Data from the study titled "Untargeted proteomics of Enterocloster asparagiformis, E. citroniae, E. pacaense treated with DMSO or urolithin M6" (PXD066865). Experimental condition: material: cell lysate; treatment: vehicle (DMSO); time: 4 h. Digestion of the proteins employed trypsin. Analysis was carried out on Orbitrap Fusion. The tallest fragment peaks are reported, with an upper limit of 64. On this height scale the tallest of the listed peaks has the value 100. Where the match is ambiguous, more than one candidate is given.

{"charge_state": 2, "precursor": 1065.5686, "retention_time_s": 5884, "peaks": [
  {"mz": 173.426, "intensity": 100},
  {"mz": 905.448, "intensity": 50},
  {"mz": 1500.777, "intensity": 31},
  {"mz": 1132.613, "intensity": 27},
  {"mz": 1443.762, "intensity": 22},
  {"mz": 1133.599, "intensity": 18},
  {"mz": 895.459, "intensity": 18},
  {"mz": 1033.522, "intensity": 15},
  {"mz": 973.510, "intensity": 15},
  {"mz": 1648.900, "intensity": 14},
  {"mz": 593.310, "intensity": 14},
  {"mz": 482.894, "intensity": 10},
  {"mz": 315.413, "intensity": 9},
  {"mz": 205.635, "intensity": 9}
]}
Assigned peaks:
- 593.310: y5+
- 905.448: y8+
- 1132.613: y10+
- 1443.762: y13+
- 1500.777: y14+
- 895.459: y17++
- 973.510: y19++
Leading candidate: ALGVAAFGPVDVKPQSPTYGR (prob. 0.90)
Mods: none | Formula: C97H152N26O28 | Theoretical neutral mass: 2129.1269 Da | Precursor error: -2.0 ppm | Explained intensity: 50% | Bonds covered: 7 of 20 | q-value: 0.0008 | Measured neutral mass: 2129.123 Da